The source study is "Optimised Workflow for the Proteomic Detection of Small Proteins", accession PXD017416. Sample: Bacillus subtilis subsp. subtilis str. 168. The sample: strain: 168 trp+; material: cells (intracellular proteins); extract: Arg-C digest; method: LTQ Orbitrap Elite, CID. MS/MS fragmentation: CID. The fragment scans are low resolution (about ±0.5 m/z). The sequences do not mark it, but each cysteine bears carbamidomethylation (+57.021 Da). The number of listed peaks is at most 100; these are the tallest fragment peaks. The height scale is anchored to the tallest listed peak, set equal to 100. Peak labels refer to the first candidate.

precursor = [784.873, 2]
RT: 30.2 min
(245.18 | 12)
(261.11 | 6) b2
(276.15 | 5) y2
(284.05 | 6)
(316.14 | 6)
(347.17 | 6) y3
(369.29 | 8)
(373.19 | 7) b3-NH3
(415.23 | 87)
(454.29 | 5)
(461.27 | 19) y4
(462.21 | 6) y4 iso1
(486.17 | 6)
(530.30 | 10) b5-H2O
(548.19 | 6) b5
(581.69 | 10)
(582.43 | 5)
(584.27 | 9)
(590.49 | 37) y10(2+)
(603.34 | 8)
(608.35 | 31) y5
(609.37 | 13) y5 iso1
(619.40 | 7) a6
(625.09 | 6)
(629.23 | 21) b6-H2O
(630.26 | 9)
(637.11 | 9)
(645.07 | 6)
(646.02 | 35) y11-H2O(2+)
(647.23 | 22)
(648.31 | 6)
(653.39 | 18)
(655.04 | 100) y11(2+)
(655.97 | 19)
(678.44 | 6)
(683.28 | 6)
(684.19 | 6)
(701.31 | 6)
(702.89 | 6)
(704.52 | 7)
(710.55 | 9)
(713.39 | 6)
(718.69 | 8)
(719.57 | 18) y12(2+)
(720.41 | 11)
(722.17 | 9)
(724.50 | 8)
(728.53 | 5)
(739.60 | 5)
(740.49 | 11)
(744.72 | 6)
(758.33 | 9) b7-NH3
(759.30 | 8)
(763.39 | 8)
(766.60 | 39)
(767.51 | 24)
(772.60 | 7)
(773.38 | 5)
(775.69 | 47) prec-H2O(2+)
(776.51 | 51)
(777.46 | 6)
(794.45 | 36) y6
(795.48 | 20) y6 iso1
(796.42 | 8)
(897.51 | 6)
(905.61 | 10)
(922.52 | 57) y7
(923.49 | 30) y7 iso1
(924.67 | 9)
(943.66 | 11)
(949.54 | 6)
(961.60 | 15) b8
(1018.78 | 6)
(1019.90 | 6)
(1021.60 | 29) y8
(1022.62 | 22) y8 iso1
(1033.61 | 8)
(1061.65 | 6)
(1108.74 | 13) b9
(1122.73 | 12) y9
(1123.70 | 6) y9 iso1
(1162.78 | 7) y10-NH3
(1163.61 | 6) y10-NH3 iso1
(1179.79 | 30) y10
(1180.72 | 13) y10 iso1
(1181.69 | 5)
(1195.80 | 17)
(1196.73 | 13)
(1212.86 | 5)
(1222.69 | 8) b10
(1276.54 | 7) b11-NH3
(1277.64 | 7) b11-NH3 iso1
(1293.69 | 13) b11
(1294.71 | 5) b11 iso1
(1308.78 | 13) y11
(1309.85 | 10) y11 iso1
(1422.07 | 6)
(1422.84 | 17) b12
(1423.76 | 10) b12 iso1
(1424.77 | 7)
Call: MEQ[Deamidated]GTVKWFNAEK
Chance of being right: 95%
PTMs: deamidation on Q3 | Formula: C70H105N17O22S | Explained intensity: 54% | Protein: Cold shock protein CspC (cspC, P39158) | Protein positions: 1-13 | Species: Bacillus subtilis | Observed mass: 1567.731 Da